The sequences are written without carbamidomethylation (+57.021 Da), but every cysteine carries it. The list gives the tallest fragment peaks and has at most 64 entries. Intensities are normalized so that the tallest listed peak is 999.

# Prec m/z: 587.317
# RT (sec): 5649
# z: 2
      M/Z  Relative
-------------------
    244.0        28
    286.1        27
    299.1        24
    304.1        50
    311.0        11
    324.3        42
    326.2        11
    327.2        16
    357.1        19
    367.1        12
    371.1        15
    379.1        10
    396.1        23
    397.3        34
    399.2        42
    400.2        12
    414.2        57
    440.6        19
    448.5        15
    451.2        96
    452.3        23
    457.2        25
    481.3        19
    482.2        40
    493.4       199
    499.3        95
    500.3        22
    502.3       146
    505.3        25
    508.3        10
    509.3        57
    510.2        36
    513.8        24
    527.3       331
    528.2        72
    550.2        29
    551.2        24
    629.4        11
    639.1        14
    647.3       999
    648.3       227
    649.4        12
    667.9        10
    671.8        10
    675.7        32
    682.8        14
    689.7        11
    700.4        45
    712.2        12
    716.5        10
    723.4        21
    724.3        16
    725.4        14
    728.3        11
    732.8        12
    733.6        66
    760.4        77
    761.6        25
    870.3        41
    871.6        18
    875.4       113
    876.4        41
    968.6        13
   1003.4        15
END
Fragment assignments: 647.3 = y5+, 527.3 = b5+, 648.3 = y5+ isotope, 493.4 = y8-H2O++, 502.3 = y8++, 875.4 = y7+, 451.2 = y3+, 499.3 = a5+, 760.4 = y6+, 528.2 = b5+ isotope, 509.3 = b5-H2O+, 414.2 = b4+, 304.1 = y2+, 324.3 = y5++, 870.3 = b8+, 876.4 = y7+ isotope, 397.3 = b4-NH3+, 550.2 = y4+, 286.1 = y2-H2O+, 761.6 = y6+ isotope, 299.1 = b3+, 396.1 = b4-H2O+, 452.3 = y3+ isotope, 723.4 = b7+
Proposed sequence: GLQDLPVFRE
Match confidence: 99%
Modifications: none
Bond coverage: 7 of 9
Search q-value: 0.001
Protein's organism: Schizosaccharomyces pombe
Neutral mass: 1172.619 Da
Order taken from the database: G1-L2, R9-E10

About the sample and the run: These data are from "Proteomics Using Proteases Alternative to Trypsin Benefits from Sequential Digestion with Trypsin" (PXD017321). The sample was sourced from Schizosaccharomyces pombe OY26. Recorded for this sample: strain: oy26; material: whole cell lysate; extract: in-gel digest with GluC. Proteolysis was carried out with Glu-C. The measurements used LTQ Orbitrap Elite as the mass spectrometer and CID for fragmentation. Fragment masses are of low resolution, good to about 0.5 m/z.